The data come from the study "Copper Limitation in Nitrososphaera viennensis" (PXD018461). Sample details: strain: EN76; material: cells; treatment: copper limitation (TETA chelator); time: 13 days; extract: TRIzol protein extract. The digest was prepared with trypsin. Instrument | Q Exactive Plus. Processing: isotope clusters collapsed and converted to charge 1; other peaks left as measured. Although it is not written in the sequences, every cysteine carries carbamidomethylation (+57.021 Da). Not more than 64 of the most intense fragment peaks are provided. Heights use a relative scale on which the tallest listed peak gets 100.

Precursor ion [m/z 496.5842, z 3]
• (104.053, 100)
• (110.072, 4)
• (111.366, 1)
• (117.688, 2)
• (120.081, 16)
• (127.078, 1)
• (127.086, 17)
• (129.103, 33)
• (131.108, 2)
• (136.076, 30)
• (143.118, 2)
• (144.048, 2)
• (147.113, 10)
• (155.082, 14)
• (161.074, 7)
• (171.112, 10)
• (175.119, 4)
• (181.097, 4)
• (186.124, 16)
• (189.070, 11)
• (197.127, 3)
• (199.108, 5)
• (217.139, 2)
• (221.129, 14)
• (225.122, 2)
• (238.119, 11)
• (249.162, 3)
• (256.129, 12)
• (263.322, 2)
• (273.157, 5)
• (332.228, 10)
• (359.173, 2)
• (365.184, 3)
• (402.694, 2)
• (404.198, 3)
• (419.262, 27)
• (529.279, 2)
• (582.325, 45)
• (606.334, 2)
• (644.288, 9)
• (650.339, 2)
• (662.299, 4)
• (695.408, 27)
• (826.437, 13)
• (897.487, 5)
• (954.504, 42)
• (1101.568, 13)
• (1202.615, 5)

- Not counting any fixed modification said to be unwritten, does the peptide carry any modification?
  Nope.

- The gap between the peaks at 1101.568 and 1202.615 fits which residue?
  The difference is 101.047, which corresponds to threonine (T), residue mass 101.048.

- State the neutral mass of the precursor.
  1486.731 Da, i.e. (m/z − 1.00728) × 3.

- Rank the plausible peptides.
  MGPTFGAMLYSGKK
Confidence: firm, 99%

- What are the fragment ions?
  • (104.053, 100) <imm(M)>
• (110.072, 4) <?>
• (111.366, 1) <?>
• (117.688, 2) <?>
• (120.081, 16) <imm(F)>
• (127.078, 1) <?>
• (127.086, 17) <int. GP-28>
• (129.103, 33) <y1-18>
• (131.108, 2) <?>
• (136.076, 30) <imm(Y)>
• (143.118, 2) <?>
• (144.048, 2) <?>
• (147.113, 10) <y1>
• (155.082, 14) <int. GP>
• (161.074, 7) <a2>
• (171.112, 10) <int. PT-28>
• (175.119, 4) <?>
• (181.097, 4) <int. PT-18>
• (186.124, 16) <int. GK>
• (189.070, 11) <b2>
• (197.127, 3) <?>
• (199.108, 5) <int. PT>
• (217.139, 2) <?>
• (221.129, 14) <?>
• (225.122, 2) <?>
• (238.119, 11) <int. GPT-18>
• (249.162, 3) <?>
• (256.129, 12) <int. GPT>
• (263.322, 2) <?>
• (273.157, 5) <int. SGK>
• (332.228, 10) <y3>
• (359.173, 2) <?>
• (365.184, 3) <?>
• (402.694, 2) <?>
• (404.198, 3) <?>
• (419.262, 27) <y4>
• (529.279, 2) <?>
• (582.325, 45) <y5>
• (606.334, 2) <?>
• (644.288, 9) <b7-18>
• (650.339, 2) <y12^2+>
• (662.299, 4) <b7>
• (695.408, 27) <y6>
• (826.437, 13) <y7>
• (897.487, 5) <y8>
• (954.504, 42) <y9>
• (1101.568, 13) <y10>
• (1202.615, 5) <y11>

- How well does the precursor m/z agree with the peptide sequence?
  theoretical_mz=496.5844; error=-0.3 ppm.